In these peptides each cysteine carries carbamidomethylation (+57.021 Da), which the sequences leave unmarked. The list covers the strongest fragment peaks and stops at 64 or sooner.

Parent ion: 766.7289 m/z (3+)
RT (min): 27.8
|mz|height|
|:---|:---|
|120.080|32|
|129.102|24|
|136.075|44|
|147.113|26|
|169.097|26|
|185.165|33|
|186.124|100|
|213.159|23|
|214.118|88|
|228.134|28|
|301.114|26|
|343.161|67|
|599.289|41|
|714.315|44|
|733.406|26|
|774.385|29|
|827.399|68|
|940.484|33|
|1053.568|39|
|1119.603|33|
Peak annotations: 136.075 imm(Y), 185.165 int(IV-28), 186.124 a2, 213.159 int(IV), 214.118 b2, 228.134 int(VQ), 301.114 int(QDG), 343.161 b3, 599.289 y5, 714.315 y6, 827.399 y7, 940.484 y8, 1053.568 y9
Ranked matches:
1) NVEYIVQDGQVLLIDEHTGR 90%
Mods: none
Molecular formula: C100H160N28O34
Calculated monoisotopic mass: 2297.1652 Da
Mass error: -0.1 ppm
Explained intensity: 76%
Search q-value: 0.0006
Precursor neutral mass: 2297.165 Da

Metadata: Sample conditions: material: biological traces on historical clothing; extract: SDS-PAGE single band, trypsin digest. Proteolysis: trypsin. Instrument for these spectra: Orbitrap Astral.